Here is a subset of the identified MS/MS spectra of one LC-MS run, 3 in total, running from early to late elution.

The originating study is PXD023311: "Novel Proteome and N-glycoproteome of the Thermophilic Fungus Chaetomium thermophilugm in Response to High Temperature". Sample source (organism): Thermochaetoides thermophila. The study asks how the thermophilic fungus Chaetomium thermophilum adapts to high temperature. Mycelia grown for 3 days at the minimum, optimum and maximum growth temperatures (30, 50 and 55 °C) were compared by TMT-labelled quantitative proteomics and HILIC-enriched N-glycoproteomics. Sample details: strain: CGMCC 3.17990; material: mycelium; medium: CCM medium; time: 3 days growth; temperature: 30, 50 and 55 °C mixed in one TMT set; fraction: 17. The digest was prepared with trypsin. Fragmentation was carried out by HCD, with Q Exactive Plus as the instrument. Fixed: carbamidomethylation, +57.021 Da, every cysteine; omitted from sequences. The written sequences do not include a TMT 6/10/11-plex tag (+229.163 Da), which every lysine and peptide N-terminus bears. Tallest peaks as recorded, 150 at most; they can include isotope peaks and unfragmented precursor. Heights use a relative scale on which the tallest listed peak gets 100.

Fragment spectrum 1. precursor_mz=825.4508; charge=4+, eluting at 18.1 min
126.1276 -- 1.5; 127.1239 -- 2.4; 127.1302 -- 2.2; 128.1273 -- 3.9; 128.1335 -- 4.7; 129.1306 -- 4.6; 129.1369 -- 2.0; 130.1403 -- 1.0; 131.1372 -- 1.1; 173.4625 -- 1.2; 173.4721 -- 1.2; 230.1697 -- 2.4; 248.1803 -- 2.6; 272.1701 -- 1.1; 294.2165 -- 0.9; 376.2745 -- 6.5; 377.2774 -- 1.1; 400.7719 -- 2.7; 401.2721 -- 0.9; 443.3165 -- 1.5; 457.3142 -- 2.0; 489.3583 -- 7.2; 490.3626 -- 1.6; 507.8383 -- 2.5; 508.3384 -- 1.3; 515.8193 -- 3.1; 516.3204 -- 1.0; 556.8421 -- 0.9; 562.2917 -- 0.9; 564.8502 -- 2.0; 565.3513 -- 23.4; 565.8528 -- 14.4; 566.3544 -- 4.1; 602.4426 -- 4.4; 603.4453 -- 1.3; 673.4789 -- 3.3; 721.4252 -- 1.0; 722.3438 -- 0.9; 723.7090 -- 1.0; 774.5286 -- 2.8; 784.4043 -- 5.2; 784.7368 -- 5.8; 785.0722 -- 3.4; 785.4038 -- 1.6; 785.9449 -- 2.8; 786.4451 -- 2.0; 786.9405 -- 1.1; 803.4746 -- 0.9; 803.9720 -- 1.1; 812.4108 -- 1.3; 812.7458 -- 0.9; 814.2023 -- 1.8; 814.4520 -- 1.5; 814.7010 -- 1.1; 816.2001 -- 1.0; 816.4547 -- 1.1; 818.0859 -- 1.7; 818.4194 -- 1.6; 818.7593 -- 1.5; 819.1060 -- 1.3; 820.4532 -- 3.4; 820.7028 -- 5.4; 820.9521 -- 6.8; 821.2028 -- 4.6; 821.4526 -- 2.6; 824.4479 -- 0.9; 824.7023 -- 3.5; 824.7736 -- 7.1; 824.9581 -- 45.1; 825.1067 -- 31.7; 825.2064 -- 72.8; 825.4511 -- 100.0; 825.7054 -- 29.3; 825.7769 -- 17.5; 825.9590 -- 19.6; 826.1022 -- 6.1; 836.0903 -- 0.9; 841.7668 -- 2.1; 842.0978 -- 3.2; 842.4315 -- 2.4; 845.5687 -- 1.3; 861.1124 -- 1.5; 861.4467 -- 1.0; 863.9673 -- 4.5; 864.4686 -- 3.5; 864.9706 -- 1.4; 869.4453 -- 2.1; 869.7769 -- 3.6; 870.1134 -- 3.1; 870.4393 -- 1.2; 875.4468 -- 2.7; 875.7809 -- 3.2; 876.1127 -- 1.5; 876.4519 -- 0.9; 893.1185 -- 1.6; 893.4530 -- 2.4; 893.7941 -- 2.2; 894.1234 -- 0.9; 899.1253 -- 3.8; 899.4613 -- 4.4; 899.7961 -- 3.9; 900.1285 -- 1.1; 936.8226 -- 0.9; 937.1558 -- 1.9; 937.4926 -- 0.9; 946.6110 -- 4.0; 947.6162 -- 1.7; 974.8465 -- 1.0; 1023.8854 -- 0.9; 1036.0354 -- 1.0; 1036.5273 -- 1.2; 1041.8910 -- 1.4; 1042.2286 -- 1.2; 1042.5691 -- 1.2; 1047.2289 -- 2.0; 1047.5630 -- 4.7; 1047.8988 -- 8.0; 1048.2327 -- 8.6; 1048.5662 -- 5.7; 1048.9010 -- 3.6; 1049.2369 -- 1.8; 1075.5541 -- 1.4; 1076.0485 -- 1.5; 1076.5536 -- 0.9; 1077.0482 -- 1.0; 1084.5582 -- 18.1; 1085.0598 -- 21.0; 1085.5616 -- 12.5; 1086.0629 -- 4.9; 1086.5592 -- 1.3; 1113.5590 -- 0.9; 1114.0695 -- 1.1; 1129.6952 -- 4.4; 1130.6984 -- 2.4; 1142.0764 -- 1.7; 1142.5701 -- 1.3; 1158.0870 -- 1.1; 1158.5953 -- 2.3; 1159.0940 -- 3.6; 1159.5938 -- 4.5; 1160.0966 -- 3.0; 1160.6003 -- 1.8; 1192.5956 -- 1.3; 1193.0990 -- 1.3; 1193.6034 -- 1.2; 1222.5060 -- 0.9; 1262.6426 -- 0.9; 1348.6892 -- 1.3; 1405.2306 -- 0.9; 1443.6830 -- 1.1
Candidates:
  KVNLTDPSGAEHREENDTATAILK picked at isotope +2 [90%]
Share of listed intensity explained: 73% | Neutral mass: 3297.774 Da (M+2 peak)
Peak labels: reporter ion at 126.1276, reporter ion at 127.1239, reporter ion at 127.1302, reporter ion at 128.1273, reporter ion at 128.1335, reporter ion at 129.1306, reporter ion at 129.1369, reporter ion at 130.1403, reporter ion at 131.1372, cleaved tag at 230.1697, b1 2+ at 294.2165, y1 at 376.2745, y1 M+1 at 377.2774, b3 2+ at 400.7719, b3 2+ M+1 at 401.2721, b4 2+ at 457.3142, y2 at 489.3583, y2 M+1 at 490.3626, b5 2+ at 507.8383, b5 2+ M+1 at 508.3384, b6-NH3 2+ at 556.8421, b6 2+ at 565.3513, b6 2+ M+1 at 565.8528, b6 2+ M+2 at 566.3544, y3 at 602.4426, y3 M+1 at 603.4453, y4 at 673.4789, b10 2+ at 721.4252, y5 at 774.5286, b17 3+ at 784.4043, b17 3+ M+1 at 784.7368, b17 3+ M+2 at 785.0722, b17 3+ M+3 at 785.4038, b11 2+ at 785.9449, b11 2+ M+1 at 786.4451, b11 2+ M+2 at 786.9405, b18 3+ at 818.0859, b18 3+ M+1 at 818.4194, b18 3+ M+2 at 818.7593, p-H2O 4+ at 820.4532, p-NH3 4+ at 820.7028, p-NH3 4+ M+1 at 820.9521, p-NH3 4+ M+2 at 821.2028, p-NH3 4+ M+3 at 821.4526, p 4+ at 824.9581, p 4+ M+1 at 825.2064, p 4+ M+2 at 825.4511, p 4+ M+3 at 825.7054, b19 3+ at 841.7668, b19 3+ M+1 at 842.0978, b19 3+ M+2 at 842.4315, y6 at 845.5687, y13 2+ at 863.9673, y13 2+ M+1 at 864.4686, y13 2+ M+2 at 864.9706, b20 3+ at 875.4468, b20 3+ M+1 at 875.7809, b20 3+ M+2 at 876.1127, b20 3+ M+3 at 876.4519, b21 3+ at 899.1253, b21 3+ M+1 at 899.4613, b21 3+ M+2 at 899.7961, b21 3+ M+3 at 900.1285, b22 3+ at 936.8226, b22 3+ M+1 at 937.1558, b22 3+ M+2 at 937.4926, y7 at 946.6110, y7 M+1 at 947.6162, y17 2+ at 1036.0354, y18-H2O 2+ at 1075.5541, y18-H2O 2+ M+1 at 1076.0485, y18-H2O 2+ M+2 at 1076.5536, y18-H2O 2+ M+3 at 1077.0482, y18 2+ at 1084.5582, y18 2+ M+1 at 1085.0598, y18 2+ M+2 at 1085.5616, y18 2+ M+3 at 1086.0629, b6 at 1129.6952, b6 M+1 at 1130.6984, y19 2+ at 1142.0764, y19 2+ M+1 at 1142.5701, y20 2+ at 1192.5956, y20 2+ M+1 at 1193.0990, y20 2+ M+2 at 1193.6034

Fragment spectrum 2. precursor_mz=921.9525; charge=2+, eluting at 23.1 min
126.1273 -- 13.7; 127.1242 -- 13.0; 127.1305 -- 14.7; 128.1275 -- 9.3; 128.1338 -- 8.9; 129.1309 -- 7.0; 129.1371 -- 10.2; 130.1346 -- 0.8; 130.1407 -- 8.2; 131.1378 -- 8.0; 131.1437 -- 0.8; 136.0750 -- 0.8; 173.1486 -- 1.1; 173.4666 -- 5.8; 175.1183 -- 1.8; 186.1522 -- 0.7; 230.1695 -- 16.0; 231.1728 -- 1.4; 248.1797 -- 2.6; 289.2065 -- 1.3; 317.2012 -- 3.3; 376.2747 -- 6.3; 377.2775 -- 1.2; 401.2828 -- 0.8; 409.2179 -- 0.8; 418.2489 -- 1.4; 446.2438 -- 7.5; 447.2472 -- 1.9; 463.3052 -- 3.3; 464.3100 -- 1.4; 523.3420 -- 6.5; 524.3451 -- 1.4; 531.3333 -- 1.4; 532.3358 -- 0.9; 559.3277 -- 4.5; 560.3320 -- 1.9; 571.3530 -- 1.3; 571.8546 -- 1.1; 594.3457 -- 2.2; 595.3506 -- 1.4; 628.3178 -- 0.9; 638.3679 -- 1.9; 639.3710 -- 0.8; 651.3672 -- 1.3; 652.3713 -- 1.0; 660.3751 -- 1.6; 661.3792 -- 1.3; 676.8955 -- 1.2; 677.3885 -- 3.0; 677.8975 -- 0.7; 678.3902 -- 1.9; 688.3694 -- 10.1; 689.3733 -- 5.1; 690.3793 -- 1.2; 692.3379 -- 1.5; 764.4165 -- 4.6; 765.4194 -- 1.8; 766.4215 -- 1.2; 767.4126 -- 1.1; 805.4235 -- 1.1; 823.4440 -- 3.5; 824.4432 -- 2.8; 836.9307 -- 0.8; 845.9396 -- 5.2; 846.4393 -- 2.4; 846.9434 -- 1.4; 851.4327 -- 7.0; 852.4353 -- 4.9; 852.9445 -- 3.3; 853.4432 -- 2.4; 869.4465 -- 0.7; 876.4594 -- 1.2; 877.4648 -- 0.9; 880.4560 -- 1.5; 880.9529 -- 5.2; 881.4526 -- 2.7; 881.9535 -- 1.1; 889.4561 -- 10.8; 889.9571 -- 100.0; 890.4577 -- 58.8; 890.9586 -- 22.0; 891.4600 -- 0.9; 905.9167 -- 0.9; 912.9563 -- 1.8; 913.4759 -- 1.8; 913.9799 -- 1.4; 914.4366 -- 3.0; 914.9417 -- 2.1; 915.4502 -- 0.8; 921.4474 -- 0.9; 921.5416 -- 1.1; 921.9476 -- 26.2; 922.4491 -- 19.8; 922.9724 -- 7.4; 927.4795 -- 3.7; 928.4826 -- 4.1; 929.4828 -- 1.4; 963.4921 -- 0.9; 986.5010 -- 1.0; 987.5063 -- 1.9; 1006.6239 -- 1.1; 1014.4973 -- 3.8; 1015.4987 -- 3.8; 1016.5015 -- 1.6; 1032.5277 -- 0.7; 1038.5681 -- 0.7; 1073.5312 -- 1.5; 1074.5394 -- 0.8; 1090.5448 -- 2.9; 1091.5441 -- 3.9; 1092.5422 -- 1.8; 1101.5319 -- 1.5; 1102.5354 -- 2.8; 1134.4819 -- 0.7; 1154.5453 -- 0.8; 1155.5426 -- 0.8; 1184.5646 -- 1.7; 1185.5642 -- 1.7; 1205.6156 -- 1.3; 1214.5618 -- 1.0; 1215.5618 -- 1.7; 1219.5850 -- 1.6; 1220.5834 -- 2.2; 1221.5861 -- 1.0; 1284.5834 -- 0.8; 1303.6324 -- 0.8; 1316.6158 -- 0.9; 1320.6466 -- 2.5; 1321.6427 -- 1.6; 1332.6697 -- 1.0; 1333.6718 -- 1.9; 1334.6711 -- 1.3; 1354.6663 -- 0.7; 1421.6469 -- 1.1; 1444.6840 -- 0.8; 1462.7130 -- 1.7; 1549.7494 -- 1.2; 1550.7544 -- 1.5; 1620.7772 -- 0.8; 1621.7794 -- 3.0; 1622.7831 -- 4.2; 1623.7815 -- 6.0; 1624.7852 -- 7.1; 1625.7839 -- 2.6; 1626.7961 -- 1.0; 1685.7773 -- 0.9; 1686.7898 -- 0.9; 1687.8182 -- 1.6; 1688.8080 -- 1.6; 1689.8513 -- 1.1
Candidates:
  SELEYYSM[+15.9949]MSK picked at isotope +1 [85%]
  SELEYYSMM[+15.9949]SK picked at isotope +1 [15%]
The site of the modification is ambiguous.
Share of listed intensity explained: 70% | Neutral mass: 1841.890 Da (M+1 peak)
Peak labels (first sequence): reporter ion at 126.1273, reporter ion at 127.1242, reporter ion at 127.1305, reporter ion at 128.1275, reporter ion at 128.1338, reporter ion at 129.1309, reporter ion at 129.1371, reporter ion at 130.1346, reporter ion at 130.1407, reporter ion at 131.1378, reporter ion at 131.1437, Y immonium at 136.0750, cleaved tag at 230.1695, cleaved tag M+1 at 231.1728, a1 at 289.2065, b1 at 317.2012, y1 at 376.2747, y1 M+1 at 377.2775, a2 at 418.2489, b2 at 446.2438, b2 M+1 at 447.2472, y2 at 463.3052, y2 M+1 at 464.3100, a3 at 531.3333, a3 M+1 at 532.3358, b3 at 559.3277, b3 M+1 at 560.3320, y3 at 594.3457, y3 M+1 at 595.3506, a4 at 660.3751, a4 M+1 at 661.3792, y4-CH4SO at 677.3885, y4-CH4SO M+1 at 678.3902, b4 at 688.3694, b4 M+1 at 689.3733, b4 M+2 at 690.3793, y5-CH4SO at 764.4165, y5-CH4SO M+1 at 765.4194, y5-CH4SO M+2 at 766.4215, b5 at 851.4327, b5 M+1 at 852.4353, b5 M+2 at 853.4432, p-CH4SO 2+ at 889.4561, p-CH4SO 2+ M+1 at 889.9571, p-CH4SO 2+ M+2 at 890.4577, p-CH4SO 2+ M+3 at 890.9586, y6-CH4SO at 927.4795, y6-CH4SO M+1 at 928.4826, y6-CH4SO M+2 at 929.4828, a6 at 986.5010, a6 M+1 at 987.5063, b6 at 1014.4973, b6 M+1 at 1015.4987, b6 M+2 at 1016.5015, a7 at 1073.5312, a7 M+1 at 1074.5394, y7-CH4SO at 1090.5448, y7-CH4SO M+1 at 1091.5441, y7-CH4SO M+2 at 1092.5422, b7 at 1101.5319, b7 M+1 at 1102.5354, y7 at 1154.5453, y7 M+1 at 1155.5426, b8-CH4SO at 1184.5646, b8-CH4SO M+1 at 1185.5642, y8-CH4SO at 1219.5850, y8-CH4SO M+1 at 1220.5834, y8-CH4SO M+2 at 1221.5861, y9-CH4SO at 1332.6697, y9-CH4SO M+1 at 1333.6718, y9-CH4SO M+2 at 1334.6711

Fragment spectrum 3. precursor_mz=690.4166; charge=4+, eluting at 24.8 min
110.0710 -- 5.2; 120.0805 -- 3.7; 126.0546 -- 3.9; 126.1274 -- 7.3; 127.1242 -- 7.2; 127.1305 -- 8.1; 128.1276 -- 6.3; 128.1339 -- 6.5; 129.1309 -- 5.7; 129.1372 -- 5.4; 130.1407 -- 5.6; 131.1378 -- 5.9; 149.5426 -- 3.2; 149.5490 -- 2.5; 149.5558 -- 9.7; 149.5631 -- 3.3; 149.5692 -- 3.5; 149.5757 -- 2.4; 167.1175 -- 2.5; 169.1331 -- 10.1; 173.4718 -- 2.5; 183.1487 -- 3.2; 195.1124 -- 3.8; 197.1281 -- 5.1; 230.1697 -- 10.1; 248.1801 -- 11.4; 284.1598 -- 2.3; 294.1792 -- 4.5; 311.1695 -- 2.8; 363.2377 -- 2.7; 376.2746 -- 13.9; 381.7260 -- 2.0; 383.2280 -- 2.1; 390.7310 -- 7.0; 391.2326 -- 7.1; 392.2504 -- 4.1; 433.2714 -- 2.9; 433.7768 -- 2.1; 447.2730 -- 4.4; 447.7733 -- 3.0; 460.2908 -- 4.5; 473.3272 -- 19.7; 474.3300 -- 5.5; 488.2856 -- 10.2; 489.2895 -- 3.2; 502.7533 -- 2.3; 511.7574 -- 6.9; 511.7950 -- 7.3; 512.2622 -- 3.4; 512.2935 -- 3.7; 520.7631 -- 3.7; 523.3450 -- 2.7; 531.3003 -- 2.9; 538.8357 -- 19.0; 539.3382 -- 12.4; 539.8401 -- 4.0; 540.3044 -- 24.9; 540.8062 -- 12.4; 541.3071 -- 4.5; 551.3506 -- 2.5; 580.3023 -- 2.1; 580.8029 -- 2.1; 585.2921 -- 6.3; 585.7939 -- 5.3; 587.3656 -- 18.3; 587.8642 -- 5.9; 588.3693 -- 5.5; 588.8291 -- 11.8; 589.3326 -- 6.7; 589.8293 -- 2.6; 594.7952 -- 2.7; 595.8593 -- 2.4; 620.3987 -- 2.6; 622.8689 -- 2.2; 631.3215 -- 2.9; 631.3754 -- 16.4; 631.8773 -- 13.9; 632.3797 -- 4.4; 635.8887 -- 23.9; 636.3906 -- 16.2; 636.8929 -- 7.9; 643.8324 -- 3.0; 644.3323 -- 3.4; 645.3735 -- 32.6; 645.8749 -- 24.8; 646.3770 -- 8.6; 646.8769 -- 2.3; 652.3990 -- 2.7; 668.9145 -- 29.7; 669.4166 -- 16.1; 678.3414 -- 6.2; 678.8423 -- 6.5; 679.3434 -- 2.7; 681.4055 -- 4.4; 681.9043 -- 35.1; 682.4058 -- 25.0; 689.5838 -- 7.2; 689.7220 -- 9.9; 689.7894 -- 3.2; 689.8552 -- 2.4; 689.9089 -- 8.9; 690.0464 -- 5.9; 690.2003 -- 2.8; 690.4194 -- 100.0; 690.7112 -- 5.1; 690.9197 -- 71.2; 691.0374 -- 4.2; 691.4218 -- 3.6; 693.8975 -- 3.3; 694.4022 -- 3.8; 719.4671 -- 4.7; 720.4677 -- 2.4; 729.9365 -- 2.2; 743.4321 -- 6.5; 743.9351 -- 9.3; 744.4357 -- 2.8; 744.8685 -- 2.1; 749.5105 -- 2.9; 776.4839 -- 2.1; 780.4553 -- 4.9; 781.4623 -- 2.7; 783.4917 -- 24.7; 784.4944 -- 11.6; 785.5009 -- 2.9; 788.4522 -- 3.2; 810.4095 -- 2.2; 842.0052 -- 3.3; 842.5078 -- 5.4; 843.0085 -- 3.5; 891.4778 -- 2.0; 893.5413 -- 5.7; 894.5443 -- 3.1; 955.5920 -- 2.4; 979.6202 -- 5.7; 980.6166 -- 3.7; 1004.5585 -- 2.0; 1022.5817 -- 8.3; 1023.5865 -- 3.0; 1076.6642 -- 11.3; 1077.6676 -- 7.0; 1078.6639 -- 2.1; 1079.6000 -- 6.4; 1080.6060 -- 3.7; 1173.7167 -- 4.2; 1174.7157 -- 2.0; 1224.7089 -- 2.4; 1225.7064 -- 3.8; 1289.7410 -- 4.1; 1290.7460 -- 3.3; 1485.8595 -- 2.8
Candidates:
  ALHTQIEGPIPVPPPPVPVNPK picked at isotope +3 [99%]
Share of listed intensity explained: 52% | Neutral mass: 2757.637 Da (M+3 peak)
Peak labels: H immonium at 110.0710, reporter ion at 126.1274, reporter ion at 127.1242, reporter ion at 127.1305, reporter ion at 128.1276, reporter ion at 128.1339, reporter ion at 129.1309, reporter ion at 129.1372, reporter ion at 130.1407, reporter ion at 131.1378, internal PP-CO at 167.1175, internal PV-CO at 169.1331, internal PP at 195.1124, internal PV at 197.1281, cleaved tag at 230.1697, internal PVP at 294.1792, internal PVN at 311.1695, y1 at 376.2746, b5-H2O 2+ at 381.7260, b5 2+ at 390.7310, internal PVPP at 391.2326, y5 2+ at 392.2504, y6-NH3 2+ at 433.2714, y6-NH3 2+ M+1 at 433.7768, b6 2+ at 447.2730, b6 2+ M+1 at 447.7733, y2 at 473.3272, y2 M+1 at 474.3300, internal PVPPP at 488.2856, internal PVPPP M+1 at 489.2895, b7 2+ at 511.7950, b7 2+ M+1 at 512.2935, b8-H2O 2+ at 531.3003, y8 2+ at 538.8357, y8 2+ M+1 at 539.3382, y8 2+ M+2 at 539.8401, b8 2+ at 540.3044, b8 2+ M+1 at 540.8062, b8 2+ M+2 at 541.3071, b3 at 551.3506, y3 at 587.3656, y3 M+1 at 588.3693, b9 2+ at 588.8291, b9 2+ M+1 at 589.3326, b9 2+ M+2 at 589.8293, y10 2+ at 635.8887, y10 2+ M+1 at 636.3906, y10 2+ M+2 at 636.8929, b10 2+ at 645.3735, b10 2+ M+1 at 645.8749, b10 2+ M+2 at 646.3770, b10 2+ M+3 at 646.8769, b4 at 652.3990, b11 2+ at 693.8975, b11 2+ M+1 at 694.4022, b12 2+ at 743.4321, b12 2+ M+1 at 743.9351, b12 2+ M+2 at 744.4357, b5 at 780.4553, b5 M+1 at 781.4623, y5 at 783.4917, y5 M+1 at 784.4944, y5 M+2 at 785.5009, b6 at 893.5413, b6 M+1 at 894.5443, y7 at 979.6202, y7 M+1 at 980.6166, b7 at 1022.5817, b7 M+1 at 1023.5865, y8 at 1076.6642, y8 M+1 at 1077.6676, y8 M+2 at 1078.6639, b8 at 1079.6000, b8 M+1 at 1080.6060, y9 at 1173.7167, y9 M+1 at 1174.7157, b10 at 1289.7410, b10 M+1 at 1290.7460, b12 at 1485.8595